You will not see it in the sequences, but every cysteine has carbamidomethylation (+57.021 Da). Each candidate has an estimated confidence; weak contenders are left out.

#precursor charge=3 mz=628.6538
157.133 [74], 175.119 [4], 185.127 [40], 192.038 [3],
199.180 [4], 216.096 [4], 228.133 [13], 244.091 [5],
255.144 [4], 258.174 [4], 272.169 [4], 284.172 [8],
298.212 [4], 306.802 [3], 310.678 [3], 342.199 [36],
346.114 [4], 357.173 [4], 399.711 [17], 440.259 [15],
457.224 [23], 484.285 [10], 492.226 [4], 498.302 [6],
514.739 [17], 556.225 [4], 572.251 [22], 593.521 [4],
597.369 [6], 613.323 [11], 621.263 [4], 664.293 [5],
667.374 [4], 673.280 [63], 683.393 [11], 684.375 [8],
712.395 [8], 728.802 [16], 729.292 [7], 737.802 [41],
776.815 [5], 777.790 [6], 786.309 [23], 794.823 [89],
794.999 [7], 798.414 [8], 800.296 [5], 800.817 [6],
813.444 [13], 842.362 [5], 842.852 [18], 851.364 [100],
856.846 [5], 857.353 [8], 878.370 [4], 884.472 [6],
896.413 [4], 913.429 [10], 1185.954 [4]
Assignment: ERVVEANDSATDVTLHK
Confidence in the match: firm
Other possibilities: none
Calculated mass: 1882.9385 Da; Protein's organism: Caenorhabditis elegans; Order taken from the database: E1-V4, T14-L15, H16-K17
Annotation: 284.172: y(2), 498.302: y(4), 597.369: y(5), 712.395: y(6), 813.444: y(7), 884.472: y(8), 484.285: b(4), 613.323: b(5), 684.375: b(6), 798.414: b(7), 399.711: b(7) 2+, 913.429: b(8), 457.224: b(8) 2+, 896.413: b(8)-NH3, 492.226: b(9)-NH3 2+

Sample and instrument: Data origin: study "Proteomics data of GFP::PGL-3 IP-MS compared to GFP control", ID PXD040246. The sample originates from Caenorhabditis elegans. Digestion: trypsin. Tandem mass spectra were obtained on Orbitrap Exploris 480 by means of HCD fragmentation.